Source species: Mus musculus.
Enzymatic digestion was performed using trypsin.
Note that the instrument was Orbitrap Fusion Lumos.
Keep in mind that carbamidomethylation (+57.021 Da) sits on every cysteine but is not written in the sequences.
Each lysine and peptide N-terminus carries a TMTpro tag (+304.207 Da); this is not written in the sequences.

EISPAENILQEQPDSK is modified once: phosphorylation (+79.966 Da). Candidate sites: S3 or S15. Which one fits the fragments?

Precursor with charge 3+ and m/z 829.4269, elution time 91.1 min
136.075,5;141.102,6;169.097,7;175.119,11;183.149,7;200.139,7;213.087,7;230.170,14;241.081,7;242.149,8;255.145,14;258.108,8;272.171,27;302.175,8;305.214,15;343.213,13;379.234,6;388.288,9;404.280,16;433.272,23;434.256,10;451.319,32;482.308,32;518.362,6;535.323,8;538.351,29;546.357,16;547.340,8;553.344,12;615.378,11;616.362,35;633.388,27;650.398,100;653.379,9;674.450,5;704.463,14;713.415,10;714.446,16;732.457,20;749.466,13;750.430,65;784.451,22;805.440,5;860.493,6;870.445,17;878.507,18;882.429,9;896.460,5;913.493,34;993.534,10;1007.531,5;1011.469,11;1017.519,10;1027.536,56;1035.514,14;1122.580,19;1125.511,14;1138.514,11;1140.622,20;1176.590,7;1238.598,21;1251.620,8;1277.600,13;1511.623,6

The peptide is EIS(+79.97)PAENILQEQPDSK; the site is S3. For y2 at 538.351, y4 at 750.430 and b8 at 1238.598, S3 gives a match and placement on S15 gives none.

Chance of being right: 99%
Marked peaks:
  451.319 y1
  538.351 y2
  653.379 y3
  750.430 y4
  1007.531 y6
  434.256 b1
  547.340 b2
  882.429 b5
  1011.469 b6
  1125.511 b7
  1238.598 b8
  616.362 b3-H3PO4
  713.415 b4-H3PO4
  784.451 b5-H3PO4
  913.493 b6-H3PO4
  1027.536 b7-H3PO4
  1140.622 b8-H3PO4
  305.214 intact tag